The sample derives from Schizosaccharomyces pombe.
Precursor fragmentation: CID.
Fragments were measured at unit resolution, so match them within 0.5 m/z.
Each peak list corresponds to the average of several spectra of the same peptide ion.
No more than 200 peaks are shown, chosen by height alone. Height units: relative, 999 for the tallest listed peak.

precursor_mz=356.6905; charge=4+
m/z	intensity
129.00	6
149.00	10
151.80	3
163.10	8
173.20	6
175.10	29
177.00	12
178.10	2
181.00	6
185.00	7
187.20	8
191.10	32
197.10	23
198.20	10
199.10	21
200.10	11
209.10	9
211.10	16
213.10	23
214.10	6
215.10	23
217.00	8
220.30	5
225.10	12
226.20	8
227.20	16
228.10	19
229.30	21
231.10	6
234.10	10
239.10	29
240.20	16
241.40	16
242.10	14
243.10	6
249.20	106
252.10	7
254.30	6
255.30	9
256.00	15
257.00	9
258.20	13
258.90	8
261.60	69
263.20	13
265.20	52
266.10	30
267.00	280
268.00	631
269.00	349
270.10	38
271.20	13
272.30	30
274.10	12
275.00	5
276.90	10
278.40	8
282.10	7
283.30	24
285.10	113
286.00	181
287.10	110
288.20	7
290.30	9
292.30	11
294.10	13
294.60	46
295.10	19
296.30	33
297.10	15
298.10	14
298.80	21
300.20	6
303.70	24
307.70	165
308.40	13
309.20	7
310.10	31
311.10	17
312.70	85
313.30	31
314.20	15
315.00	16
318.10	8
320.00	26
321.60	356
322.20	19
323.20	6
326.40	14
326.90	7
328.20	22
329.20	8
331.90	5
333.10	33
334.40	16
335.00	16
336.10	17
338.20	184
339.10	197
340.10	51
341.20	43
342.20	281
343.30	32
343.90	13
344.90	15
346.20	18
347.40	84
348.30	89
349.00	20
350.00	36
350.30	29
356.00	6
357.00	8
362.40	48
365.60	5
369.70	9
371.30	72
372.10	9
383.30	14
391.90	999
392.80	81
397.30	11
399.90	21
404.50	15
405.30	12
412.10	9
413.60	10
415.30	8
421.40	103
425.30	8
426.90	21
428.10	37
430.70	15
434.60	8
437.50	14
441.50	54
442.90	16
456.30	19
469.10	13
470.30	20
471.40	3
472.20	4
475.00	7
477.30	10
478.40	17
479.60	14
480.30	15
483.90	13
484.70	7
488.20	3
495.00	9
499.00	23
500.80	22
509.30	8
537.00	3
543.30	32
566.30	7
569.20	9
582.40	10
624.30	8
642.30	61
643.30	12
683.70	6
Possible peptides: {"GRVDDVVNISGHR": "99%"}
Mods: none; Formula: C58H98N22O20; Theoretical neutral mass: 1422.7328 Da; Cleavages seen: 4 of 12; Source protein: Probable acetyl-coenzyme A synthetase (SPCC191.02c, P78773); Location: 524-536
Peak assignments: y1 at 175.10, a3 or y5++ at 285.10, b6-H2O++ at 312.70, b6++ at 321.60, y6++ at 342.20, y7++ at 391.90, b5 at 543.30, b6 at 642.30, b6 isotope at 643.30